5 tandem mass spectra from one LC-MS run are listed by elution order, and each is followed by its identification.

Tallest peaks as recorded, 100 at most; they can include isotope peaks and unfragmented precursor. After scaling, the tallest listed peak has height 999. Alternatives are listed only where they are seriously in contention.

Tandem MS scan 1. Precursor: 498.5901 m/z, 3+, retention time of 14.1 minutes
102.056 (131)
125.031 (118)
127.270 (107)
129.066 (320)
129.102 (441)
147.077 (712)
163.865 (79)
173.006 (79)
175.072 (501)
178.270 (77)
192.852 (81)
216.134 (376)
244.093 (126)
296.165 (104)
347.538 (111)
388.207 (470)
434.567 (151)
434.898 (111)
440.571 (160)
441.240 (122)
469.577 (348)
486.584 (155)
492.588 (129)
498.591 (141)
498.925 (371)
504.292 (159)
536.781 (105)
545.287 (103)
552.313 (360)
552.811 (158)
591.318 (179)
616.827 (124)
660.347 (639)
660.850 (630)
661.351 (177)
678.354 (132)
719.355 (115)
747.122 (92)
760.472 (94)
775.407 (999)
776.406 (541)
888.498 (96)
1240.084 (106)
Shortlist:
* SSSESKLPSSGSGKR (99%)
Labelled peaks:
  102.06 Imm-E
  147.08 a2
  175.07 b2
  216.13 int SK
  244.09 b3-H2O
  296.17 y6²⁺
  388.21 y8²⁺
  440.57 y13³⁺
  469.58 y14³⁺
  492.59 prec-H2O³⁺
  498.59 prec³⁺
  504.29 y5
  552.31 y11²⁺
  552.81 y11²⁺ 13C
  591.32 y6
  616.83 y12²⁺
  660.35 y13²⁺
  660.85 y13²⁺ 13C
  661.35 y13²⁺ 13C2
  678.35 y7
  719.36 b7
  775.41 y8
  776.41 y8 13C
  888.50 y9

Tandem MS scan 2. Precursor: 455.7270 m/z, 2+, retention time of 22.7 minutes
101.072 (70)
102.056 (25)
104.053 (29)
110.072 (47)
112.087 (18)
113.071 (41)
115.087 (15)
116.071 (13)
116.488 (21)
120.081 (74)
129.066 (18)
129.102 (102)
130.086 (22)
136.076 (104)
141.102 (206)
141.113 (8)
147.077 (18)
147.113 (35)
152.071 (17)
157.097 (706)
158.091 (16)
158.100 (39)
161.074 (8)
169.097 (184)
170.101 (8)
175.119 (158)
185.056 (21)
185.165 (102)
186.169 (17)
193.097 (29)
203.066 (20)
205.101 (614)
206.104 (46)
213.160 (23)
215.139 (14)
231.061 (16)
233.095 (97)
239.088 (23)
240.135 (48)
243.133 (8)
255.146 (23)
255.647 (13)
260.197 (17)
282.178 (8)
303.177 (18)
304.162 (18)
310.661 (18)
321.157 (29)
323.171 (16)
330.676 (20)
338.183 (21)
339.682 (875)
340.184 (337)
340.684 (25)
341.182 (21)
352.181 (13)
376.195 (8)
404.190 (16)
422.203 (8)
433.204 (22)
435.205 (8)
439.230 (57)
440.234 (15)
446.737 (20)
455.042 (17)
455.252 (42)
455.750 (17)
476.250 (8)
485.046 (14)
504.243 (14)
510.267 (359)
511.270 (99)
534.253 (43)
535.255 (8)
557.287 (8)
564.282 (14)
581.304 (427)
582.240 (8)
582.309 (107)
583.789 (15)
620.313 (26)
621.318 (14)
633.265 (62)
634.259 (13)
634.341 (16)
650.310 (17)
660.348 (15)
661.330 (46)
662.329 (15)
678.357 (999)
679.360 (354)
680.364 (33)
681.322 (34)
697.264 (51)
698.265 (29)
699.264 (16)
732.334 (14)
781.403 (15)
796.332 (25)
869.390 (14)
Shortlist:
* TMPAATYR (99%)
Labelled peaks:
  104.05 Imm-M
  112.09 Imm-R-NH3
  136.08 Imm-Y
  141.10 int PA-CO
  158.09 y1-NH3
  169.10 int PA
  170.10 int PA 13C
  175.12 y1
  205.10 a2
  206.10 a2 13C
  233.10 b2
  240.14 int PAA
  321.16 y2-NH3
  330.68 y6-H2O²⁺
  338.18 y2
  339.68 y6²⁺
  340.18 y6²⁺ 13C
  340.68 y6²⁺ 13C2
  341.18 int PAAT
  422.20 y3-NH3
  439.23 y3
  440.23 y3 13C
  504.24 int PAATY
  510.27 y4
  511.27 y4 13C
  564.28 y5-NH3
  581.30 y5
  582.31 y5 13C
  660.35 y6-H2O
  661.33 y6-NH3
  662.33 y6-NH3 13C
  678.36 y6
  679.36 y6 13C
  680.36 y6 13C2

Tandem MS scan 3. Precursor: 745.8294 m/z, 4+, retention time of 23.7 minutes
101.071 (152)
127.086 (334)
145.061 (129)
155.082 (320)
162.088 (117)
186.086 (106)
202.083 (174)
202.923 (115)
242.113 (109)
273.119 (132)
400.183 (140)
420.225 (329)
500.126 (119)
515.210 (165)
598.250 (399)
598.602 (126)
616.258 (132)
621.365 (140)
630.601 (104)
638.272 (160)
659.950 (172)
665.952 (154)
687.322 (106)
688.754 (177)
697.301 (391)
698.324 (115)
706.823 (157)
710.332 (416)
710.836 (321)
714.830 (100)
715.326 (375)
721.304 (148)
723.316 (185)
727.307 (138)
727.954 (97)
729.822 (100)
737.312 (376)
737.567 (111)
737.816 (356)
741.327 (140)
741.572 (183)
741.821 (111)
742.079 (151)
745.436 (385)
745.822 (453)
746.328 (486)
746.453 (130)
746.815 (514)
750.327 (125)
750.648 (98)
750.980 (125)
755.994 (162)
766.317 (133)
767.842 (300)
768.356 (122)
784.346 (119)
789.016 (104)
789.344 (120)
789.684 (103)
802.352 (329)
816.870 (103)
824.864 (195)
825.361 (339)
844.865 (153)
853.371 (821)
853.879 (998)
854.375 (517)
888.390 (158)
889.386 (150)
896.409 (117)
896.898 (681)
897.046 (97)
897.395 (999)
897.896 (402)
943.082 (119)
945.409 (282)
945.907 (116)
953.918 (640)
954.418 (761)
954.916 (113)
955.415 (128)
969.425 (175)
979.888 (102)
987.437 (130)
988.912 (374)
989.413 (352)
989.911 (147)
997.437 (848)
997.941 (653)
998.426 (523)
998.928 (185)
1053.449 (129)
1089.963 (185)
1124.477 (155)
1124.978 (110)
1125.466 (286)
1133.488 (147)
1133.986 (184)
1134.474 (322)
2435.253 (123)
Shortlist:
* GPSGTDTVSGQSNSGNN[Deamidated]GNNGKEREDSWK (90%)
* PGSGTDTVSGQSNSGNN[Deamidated]GNNGKEREDSWK (5%)
Labelled peaks for the leading candidate:
  101.07 Imm-Q
  127.09 a2
  145.06 int SG
  155.08 b2
  186.09 int GQ
  202.08 int SN
  242.11 b3
  273.12 int SGQ
  400.18 b5
  420.23 y3
  515.21 b6
  598.25 b7-H2O
  616.26 b7
  710.33 y12²⁺
  710.84 y12²⁺ 13C
  715.33 b8
  741.33 prec-H2O⁴⁺
  741.57 prec-NH3⁴⁺
  741.82 prec-NH3⁴⁺ 13C
  755.99 y21³⁺
  767.84 y13²⁺
  784.35 b9-H2O
  789.02 y22³⁺
  789.34 y22³⁺ 13C
  789.68 y22³⁺ 13C2
  802.35 b9
  824.86 y14²⁺
  825.36 y14²⁺ 13C
  844.87 y15-NH3²⁺
  853.37 y15²⁺
  853.88 y15²⁺ 13C
  854.38 y15²⁺ 13C2
  888.39 y16-NH3²⁺
  896.90 y16²⁺
  897.40 y16²⁺ 13C
  897.90 y16²⁺ 13C2
  945.41 b28³⁺
  953.92 y17²⁺
  954.42 y17²⁺ 13C
  954.92 y17²⁺ 13C2
  955.42 y17²⁺ 13C3
  969.43 b11-H2O
  987.44 b11
  988.91 y18-NH3²⁺
  989.41 y18-NH3²⁺ 13C
  989.91 y18-NH3²⁺ 13C2
  997.44 y18²⁺
  997.94 y18²⁺ 13C
  1089.96 y20²⁺
  1124.48 y21-H2O²⁺
  1124.98 y21-H2O²⁺ 13C
  1133.49 y21²⁺
  1133.99 y21²⁺ 13C

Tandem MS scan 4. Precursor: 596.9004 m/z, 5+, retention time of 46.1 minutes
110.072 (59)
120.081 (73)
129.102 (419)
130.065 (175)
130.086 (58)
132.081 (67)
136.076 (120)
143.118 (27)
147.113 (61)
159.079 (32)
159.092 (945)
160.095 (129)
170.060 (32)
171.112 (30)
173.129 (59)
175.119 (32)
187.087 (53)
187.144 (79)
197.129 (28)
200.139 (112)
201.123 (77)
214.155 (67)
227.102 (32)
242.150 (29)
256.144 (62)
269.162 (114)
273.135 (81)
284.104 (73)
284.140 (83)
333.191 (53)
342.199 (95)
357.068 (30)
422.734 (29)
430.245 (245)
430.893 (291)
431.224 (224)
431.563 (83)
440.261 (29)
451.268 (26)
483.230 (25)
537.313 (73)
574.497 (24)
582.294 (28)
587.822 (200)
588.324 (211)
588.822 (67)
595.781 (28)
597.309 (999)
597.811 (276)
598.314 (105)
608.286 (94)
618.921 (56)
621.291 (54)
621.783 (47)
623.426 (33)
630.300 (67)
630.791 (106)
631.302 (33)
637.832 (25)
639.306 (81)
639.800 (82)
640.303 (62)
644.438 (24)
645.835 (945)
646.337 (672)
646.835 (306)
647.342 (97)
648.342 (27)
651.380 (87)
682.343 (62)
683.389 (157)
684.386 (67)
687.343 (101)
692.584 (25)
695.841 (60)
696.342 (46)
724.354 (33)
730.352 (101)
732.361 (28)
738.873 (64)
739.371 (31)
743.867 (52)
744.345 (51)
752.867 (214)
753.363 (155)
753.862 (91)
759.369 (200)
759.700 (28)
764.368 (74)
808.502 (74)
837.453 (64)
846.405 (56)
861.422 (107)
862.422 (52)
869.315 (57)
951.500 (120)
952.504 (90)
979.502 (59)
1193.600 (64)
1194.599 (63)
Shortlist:
* AKSDSDKISNGSSINWPPEFHPGVPWK (90%)
Labelled peaks:
  110.07 Imm-H
  120.08 Imm-F
  129.10 y1-H2O
  130.09 y1-NH3
  147.11 y1
  159.09 Imm-W
  160.10 Imm-W 13C
  173.13 int IS-CO
  197.13 int VP
  200.14 b2
  201.12 int IS
  227.10 int PE
  256.14 int WP-CO
  269.16 b3-H2O
  284.14 int WP
  333.19 y2
  342.20 y6²⁺
  430.25 y3
  430.89 y11³⁺
  431.22 y11³⁺ 13C
  431.56 y11³⁺ 13C2
  608.29 int PPEFH
  630.30 b13-H2O²⁺
  630.79 b13-NH3²⁺
  639.31 b13²⁺
  645.84 y11²⁺
  646.34 y11²⁺ 13C
  646.84 y11²⁺ 13C2
  647.34 y11²⁺ 13C3
  683.39 y6
  684.39 y6 13C
  695.84 b14²⁺
  696.34 b14²⁺ 13C
  730.35 y12-NH3²⁺
  732.36 b7
  738.87 y12²⁺
  739.37 y12²⁺ 13C
  743.87 b15-H2O²⁺
  744.35 b15-NH3²⁺
  752.87 b15²⁺
  753.36 b15²⁺ 13C
  753.86 b15²⁺ 13C2
  1193.60 y10
  1194.60 y10 13C

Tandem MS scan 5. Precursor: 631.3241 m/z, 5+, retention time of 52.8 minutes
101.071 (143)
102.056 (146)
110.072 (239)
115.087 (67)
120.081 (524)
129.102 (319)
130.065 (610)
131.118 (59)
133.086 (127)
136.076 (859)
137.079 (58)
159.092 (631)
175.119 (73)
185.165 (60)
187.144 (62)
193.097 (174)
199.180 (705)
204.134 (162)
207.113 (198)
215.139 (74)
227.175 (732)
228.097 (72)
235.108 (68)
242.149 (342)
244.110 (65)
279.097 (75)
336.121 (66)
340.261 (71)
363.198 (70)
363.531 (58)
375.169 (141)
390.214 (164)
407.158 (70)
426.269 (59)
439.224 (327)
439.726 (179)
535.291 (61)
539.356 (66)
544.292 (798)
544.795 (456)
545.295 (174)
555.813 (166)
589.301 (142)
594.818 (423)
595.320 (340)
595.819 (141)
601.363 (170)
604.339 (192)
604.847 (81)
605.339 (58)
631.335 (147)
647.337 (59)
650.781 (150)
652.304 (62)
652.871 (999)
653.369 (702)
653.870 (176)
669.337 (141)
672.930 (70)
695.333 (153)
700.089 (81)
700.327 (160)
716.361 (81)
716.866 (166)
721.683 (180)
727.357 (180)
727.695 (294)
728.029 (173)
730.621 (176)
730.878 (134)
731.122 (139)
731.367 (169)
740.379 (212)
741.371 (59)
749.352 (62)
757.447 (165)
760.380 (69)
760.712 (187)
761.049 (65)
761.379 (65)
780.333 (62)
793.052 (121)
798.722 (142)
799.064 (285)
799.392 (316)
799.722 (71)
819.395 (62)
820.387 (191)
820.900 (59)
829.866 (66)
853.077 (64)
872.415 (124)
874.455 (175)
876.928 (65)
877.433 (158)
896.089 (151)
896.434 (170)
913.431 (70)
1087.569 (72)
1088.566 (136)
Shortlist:
* LLIQAGYDVNIKDYDGWTPLHAAAHWGK (99%)
Labelled peaks:
  101.07 Imm-Q
  110.07 Imm-H
  129.10 y1-H2O
  136.08 Imm-Y
  137.08 Imm-Y 13C
  159.09 Imm-W
  199.18 a2
  204.13 y2
  227.18 b2
  336.12 int GYD
  340.26 b3
  363.20 y10³⁺
  363.53 y10³⁺ 13C
  390.21 y3
  426.27 int LIQA
  439.22 y8²⁺
  439.73 y8²⁺ 13C
  539.36 b5
  544.29 y10²⁺
  544.80 y10²⁺ 13C
  545.30 y10²⁺ 13C2
  594.82 y11²⁺
  595.32 y11²⁺ 13C
  595.82 y11²⁺ 13C2
  669.34 y6
  716.36 y13²⁺
  727.36 y19³⁺
  727.70 y19³⁺ 13C
  728.03 y19³⁺ 13C2
  740.38 y7
  760.38 y20³⁺
  798.72 y21³⁺
  853.08 y22³⁺
  874.46 b8
  877.43 y8
  1087.57 b10

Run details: Derived from Homo sapiens. Experimental condition: strain: HEK293T; medium: DMEM with 10% fetal calf serum and 2 mM glutamine; method: Q Exactive, HCD, label-free. Enzyme used for proteolysis: trypsin. Fragment ions were generated by HCD.